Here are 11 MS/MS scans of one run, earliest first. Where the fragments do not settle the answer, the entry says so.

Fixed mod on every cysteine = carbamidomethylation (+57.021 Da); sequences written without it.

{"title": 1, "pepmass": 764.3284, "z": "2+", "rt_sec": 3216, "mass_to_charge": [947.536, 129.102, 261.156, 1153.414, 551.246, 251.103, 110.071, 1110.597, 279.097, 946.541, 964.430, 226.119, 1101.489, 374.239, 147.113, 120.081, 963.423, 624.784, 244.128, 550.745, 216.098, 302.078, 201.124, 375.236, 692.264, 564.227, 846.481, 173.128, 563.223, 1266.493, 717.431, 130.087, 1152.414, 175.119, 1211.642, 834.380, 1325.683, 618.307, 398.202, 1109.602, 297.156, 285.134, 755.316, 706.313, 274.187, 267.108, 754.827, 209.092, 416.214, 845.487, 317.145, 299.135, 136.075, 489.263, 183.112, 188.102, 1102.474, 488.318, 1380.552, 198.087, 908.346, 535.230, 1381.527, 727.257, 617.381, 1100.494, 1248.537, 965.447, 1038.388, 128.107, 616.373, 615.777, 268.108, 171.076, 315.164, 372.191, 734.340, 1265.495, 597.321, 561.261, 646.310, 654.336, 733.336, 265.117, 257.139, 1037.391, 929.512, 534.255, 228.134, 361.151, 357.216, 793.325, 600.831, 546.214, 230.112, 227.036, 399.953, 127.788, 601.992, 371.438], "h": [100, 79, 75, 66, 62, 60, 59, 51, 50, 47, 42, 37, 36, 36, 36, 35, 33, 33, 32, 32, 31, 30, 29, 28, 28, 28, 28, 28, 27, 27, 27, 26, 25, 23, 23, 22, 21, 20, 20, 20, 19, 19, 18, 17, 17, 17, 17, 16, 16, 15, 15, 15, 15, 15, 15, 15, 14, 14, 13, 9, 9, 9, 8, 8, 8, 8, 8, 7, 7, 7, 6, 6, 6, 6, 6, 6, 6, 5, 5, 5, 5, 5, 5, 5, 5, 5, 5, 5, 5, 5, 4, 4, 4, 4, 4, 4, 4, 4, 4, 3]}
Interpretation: DYFHETDEDINK selected as M+2
Match confidence: firm, 99%
Next best: none
PTMs: none | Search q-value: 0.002 | Species: Liquorilactobacillus hordei
Identified fragments: 147.11 = y1, 261.16 = y2, 374.24 = y3, 489.26 = y4, 618.31 = y5, 733.34 = y6, 834.38 = y7, 963.42 = y8, 1100.49 = y9, 550.75 = y9^2+, 279.10 = b2, 563.22 = b4, 692.26 = b5, 793.33 = b6, 908.35 = b7, 1037.39 = b8, 1152.41 = b9, 1265.50 = b10, 129.10 = y1-H2O, 130.09 = y1-NH3, 244.13 = y2-NH3, 357.22 = y3-NH3, 615.78 = y10-NH3^2+, 251.10 = a2, 535.23 = a4, 110.07 = imm(H), 120.08 = imm(F), 136.08 = imm(Y), 551.25 = y9^2+ M+1, 564.23 = b4 M+1, 734.34 = y6 M+1, 964.43 = y8 M+1, 1038.39 = b8 M+1, 1101.49 = y9 M+1, 1153.41 = b9 M+1, 1266.49 = b10 M+1

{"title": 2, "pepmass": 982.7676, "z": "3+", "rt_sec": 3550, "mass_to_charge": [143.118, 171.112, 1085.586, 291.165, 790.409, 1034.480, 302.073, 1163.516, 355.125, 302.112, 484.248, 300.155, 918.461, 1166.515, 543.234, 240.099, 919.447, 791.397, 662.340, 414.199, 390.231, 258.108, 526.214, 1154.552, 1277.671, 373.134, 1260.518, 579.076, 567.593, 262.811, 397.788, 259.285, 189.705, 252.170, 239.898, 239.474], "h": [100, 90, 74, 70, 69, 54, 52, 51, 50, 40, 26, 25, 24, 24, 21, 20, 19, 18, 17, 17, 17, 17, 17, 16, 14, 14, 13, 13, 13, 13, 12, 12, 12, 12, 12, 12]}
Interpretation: AVEQDAPIFHADADSSQEDEGANGTVGSK selected as M+1
Match confidence: fair, 75%
Next best: AVEQ(+0.98)DAPIFHADADSSQEDEGANGTVGSK, speculative, 10%
A deamidated peptide is hard to tell from a heavier isotope of the unmodified one.
Species: Liquorilactobacillus hordei
Identified fragments under the best match: 291.17 = y3, 390.23 = y4, 662.34 = y7, 790.41 = y9, 919.45 = y10, 1034.48 = y11, 1163.52 = y12, 1166.52 = y23^2+, 171.11 = b2, 300.16 = b3, 543.23 = b5, 526.21 = b5-NH3, 143.12 = a2, 240.10 = int(EQ-H2O), 258.11 = int(EQ), 355.13 = int(EQD-H2O), 373.13 = int(EQD)

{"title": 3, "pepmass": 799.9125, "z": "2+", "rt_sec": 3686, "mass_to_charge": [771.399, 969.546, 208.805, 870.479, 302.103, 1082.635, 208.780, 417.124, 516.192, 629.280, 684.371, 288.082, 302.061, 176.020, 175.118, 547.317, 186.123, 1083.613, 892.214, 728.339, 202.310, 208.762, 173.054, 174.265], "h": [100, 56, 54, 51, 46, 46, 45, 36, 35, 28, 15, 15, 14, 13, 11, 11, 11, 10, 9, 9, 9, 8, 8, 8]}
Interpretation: DGDEVLVVSHGTTIR selected as M+1
Match confidence: firm, 99%
Next best: none
PTMs: none | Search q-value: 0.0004 | Species: Liquorilactobacillus hordei
Identified fragments: 175.12 = y1, 547.32 = y5, 684.37 = y6, 771.40 = y7, 870.48 = y8, 969.55 = y9, 1082.64 = y10, 173.05 = b2, 288.08 = b3, 417.12 = b4, 516.19 = b5, 629.28 = b6, 728.34 = b7

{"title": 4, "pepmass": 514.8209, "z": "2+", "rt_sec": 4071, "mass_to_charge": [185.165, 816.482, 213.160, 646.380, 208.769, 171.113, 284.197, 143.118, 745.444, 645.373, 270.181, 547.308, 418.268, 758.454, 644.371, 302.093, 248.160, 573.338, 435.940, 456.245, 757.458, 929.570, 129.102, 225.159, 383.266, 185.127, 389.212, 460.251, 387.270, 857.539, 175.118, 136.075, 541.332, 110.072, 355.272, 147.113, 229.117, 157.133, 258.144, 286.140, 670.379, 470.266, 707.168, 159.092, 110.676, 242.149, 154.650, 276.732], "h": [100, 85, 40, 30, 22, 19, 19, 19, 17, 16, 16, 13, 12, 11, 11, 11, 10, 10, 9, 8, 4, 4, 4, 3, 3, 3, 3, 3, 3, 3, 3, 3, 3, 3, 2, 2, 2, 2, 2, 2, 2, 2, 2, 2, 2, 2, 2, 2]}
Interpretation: GIVIALANQK selected as M+2
Match confidence: firm, 99%
Next best: none
PTMs: none | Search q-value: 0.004 | Species: Liquorilactobacillus hordei
Identified fragments: 147.11 = y1, 389.21 = y3, 460.25 = y4, 573.34 = y5, 644.37 = y6, 757.46 = y7, 171.11 = b2, 270.18 = b3, 383.27 = b4, 129.10 = y1-H2O, 258.14 = y2-NH3, 143.12 = a2, 355.27 = a4, 645.37 = y6 M+1, 646.38 = y6 M+2

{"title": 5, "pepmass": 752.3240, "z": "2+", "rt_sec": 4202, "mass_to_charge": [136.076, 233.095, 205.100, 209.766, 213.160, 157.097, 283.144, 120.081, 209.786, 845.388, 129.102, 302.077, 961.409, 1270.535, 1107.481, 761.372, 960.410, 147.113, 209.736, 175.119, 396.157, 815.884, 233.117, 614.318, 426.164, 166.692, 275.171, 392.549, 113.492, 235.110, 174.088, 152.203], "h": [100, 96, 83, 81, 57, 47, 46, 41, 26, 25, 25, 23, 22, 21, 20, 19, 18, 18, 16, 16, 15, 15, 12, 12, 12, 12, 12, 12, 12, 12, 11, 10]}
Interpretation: TMYFDFGDNHQK selected as M+1
Match confidence: firm, 99%
Next best: none
PTMs: none | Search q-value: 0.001 | Species: Liquorilactobacillus hordei
Identified fragments: 147.11 = y1, 275.17 = y2, 845.39 = y7, 960.41 = y8, 1107.48 = y9, 1270.54 = y10, 233.10 = b2, 396.16 = b3, 129.10 = y1-H2O, 205.10 = a2, 426.16 = int(YFD), 120.08 = imm(F), 136.08 = imm(Y), 961.41 = y8 M+1

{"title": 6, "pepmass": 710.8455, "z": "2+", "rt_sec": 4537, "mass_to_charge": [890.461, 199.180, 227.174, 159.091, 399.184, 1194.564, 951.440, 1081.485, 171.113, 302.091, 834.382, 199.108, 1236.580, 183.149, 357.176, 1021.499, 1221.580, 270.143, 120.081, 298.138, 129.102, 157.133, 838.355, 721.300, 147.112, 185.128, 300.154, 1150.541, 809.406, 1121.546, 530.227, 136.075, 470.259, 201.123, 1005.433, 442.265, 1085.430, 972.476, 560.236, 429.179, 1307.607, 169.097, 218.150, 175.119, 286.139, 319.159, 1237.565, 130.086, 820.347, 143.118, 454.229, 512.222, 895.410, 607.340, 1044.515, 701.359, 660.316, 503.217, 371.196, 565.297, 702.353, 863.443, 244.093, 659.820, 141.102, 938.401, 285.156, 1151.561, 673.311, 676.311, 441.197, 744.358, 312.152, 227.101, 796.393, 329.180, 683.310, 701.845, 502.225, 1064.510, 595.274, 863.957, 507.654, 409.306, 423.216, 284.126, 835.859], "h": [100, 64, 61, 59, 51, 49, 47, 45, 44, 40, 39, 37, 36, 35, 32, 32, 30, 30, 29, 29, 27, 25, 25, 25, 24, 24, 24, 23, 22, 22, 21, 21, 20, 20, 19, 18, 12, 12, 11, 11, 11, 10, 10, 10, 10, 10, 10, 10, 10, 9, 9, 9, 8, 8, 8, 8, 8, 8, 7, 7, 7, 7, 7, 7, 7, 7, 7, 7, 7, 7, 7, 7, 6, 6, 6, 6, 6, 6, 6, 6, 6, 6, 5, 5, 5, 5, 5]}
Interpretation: TPAEMPADFEIAK selected as M+1
Match confidence: firm, 99%
Next best: none
PTMs: none | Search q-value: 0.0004 | Species: Liquorilactobacillus hordei
Identified fragments: 147.11 = y1, 218.15 = y2, 607.34 = y5, 890.46 = y8, 1021.50 = y9, 1150.54 = y10, 1221.58 = y11, 659.82 = y12^2+, 199.11 = b2, 270.14 = b3, 399.18 = b4, 530.23 = b5, 129.10 = y1-H2O, 130.09 = y1-NH3, 201.12 = y2-NH3, 442.27 = y4-H2O, 171.11 = a2, 284.13 = int(PAD), 298.14 = int(PAE), 429.18 = int(PAEM), 560.24 = int(PADFE), 120.08 = imm(F), 660.32 = y12^2+ M+1

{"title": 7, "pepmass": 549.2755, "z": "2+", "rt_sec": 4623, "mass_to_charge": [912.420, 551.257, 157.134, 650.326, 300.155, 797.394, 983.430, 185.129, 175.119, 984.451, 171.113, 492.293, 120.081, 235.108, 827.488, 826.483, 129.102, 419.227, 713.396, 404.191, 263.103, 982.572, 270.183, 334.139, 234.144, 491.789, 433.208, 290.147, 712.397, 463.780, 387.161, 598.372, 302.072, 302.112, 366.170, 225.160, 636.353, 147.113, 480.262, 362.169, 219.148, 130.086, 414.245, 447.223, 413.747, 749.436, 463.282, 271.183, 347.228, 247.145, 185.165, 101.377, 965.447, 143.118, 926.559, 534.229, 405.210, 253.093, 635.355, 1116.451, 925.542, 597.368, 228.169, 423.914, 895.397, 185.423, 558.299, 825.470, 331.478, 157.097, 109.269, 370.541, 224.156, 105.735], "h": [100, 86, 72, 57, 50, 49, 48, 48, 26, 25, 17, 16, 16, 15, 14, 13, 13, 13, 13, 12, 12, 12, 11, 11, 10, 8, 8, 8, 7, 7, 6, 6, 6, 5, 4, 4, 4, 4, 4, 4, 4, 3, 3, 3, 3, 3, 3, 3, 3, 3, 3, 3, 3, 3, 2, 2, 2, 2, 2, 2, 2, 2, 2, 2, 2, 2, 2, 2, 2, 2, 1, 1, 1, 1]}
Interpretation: IADFVFNDR selected as M+1
Match confidence: firm, 99%
Next best: none
PTMs: none | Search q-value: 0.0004
Identified fragments: 175.12 = y1, 290.15 = y2, 404.19 = y3, 551.26 = y4, 650.33 = y5, 797.39 = y6, 912.42 = y7, 185.13 = b2, 300.16 = b3, 447.22 = b4, 387.16 = y3-NH3, 534.23 = y4-NH3, 895.40 = y7-NH3, 965.45 = y8-H2O, 157.13 = a2, 419.23 = a4, 219.15 = int(FV-CO), 235.11 = int(DF-CO), 247.15 = int(FV), 263.10 = int(DF), 334.14 = int(ADF), 362.17 = int(DFV), 433.21 = int(ADFV), 120.08 = imm(F)

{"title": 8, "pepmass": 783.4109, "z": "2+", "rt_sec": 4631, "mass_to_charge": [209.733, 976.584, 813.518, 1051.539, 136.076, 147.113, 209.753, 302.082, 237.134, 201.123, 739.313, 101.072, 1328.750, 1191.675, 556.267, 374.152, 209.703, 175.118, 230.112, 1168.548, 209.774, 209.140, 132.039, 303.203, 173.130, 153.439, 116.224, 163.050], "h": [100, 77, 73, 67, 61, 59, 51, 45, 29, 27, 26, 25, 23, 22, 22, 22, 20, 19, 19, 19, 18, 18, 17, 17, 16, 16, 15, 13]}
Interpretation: MNQSQYGGAVLLGVK selected as M+1
Match confidence: good, 90%
Next best: none
PTMs: none | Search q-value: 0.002 | Species: Liquorilactobacillus hordei
Identified fragments: 147.11 = y1, 303.20 = y3, 813.52 = y9, 976.58 = y10, 1191.68 = y12, 374.15 = b3, 101.07 = imm(Q), 136.08 = imm(Y)

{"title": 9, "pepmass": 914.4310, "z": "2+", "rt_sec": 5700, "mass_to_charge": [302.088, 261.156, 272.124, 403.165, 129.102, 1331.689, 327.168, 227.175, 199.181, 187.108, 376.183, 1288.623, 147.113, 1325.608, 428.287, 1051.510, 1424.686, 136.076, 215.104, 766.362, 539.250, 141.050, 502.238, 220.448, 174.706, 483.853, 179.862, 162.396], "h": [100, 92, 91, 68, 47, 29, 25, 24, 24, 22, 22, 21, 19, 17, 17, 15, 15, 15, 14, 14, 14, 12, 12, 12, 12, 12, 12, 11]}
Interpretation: DVGMVFQHFNLYDNK selected as M+1
Match confidence: firm, 99%
Next best: none
PTMs: none | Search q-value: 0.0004 | Species: Liquorilactobacillus hordei
Identified fragments: 147.11 = y1, 261.16 = y2, 376.18 = y3, 539.25 = y4, 766.36 = y6, 1325.61 = y10, 1424.69 = y11, 215.10 = b2, 272.12 = b3, 403.17 = b4, 502.24 = b5, 1288.62 = b11, 129.10 = y1-H2O, 187.11 = a2, 136.08 = imm(Y)

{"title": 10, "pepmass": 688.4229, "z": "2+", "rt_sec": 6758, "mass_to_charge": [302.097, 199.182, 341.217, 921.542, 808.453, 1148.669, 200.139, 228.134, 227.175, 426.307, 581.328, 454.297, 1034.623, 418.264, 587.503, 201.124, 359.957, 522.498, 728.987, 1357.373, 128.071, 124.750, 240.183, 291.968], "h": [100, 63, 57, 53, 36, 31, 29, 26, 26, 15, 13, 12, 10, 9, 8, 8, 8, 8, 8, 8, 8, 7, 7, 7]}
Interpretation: LLNIINLYGLTK selected as M+1
Match confidence: firm, 99%
Next best: none
PTMs: none | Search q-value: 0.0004 | Species: Liquorilactobacillus hordei
Identified fragments: 418.26 = y4, 581.33 = y5, 808.45 = y7, 921.54 = y8, 1034.62 = y9, 1148.67 = y10, 227.18 = b2, 341.22 = b3, 454.30 = b4, 199.18 = a2, 426.31 = a4, 200.14 = int(LN-CO), 228.13 = int(LN)

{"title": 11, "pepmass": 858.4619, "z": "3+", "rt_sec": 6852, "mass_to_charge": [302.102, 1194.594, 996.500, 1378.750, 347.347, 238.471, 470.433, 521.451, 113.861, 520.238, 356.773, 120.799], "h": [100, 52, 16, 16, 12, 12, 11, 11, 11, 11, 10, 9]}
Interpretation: TSTTGLLAHVLGGVAPTSYLIGDGSGK selected as M+1
Match confidence: tentative, 60%
Next best: none
Identified fragments: 520.24 = y6, 996.50 = y10, 1194.59 = y12, 1378.75 = b15

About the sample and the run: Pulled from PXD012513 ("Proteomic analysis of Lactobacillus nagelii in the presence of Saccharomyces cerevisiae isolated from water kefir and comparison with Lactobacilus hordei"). Label-free proteomics of water kefir lactic acid bacteria (Lactobacillus nagelii and Lactobacillus hordei) grown alone or in co-culture with Saccharomyces cerevisiae, to predict metabolic exchange between bacteria and yeast. Cultures were grown in water kefir medium for 10 h in triplicate; this dataset holds a single-culture L. hordei run. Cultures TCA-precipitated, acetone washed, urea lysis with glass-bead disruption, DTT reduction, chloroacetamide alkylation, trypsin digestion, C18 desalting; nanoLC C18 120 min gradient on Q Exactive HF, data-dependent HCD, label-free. enzyme=trypsin. The mass spectrometer used was Q Exactive HF, with HCD as the fragmentation method.